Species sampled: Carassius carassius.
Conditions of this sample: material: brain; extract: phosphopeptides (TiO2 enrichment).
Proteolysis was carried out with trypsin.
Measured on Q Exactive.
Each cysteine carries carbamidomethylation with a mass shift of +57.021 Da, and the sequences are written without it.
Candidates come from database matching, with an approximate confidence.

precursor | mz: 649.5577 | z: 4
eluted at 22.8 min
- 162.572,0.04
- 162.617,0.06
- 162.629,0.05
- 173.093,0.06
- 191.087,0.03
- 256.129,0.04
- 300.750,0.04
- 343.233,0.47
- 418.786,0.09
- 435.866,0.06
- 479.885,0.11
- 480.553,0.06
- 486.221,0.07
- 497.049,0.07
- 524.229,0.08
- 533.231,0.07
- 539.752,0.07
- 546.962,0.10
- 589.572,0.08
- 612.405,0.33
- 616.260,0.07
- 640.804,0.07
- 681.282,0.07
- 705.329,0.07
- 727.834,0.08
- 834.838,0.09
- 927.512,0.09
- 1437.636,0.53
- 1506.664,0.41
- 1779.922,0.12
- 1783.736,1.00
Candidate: NRRPAEGCHGTSNCADAEGLVPVK, probability 0.90
PTMs: only the fixed ones | Elemental formula: C104H171N37O37S2 | Error: -2.4 ppm
Interpreted peaks:
343.233 y3
479.885 b13^3
533.231 b14^3
539.752 b9^2
612.405 y6
927.512 y9
1437.636 b13
1783.736 b16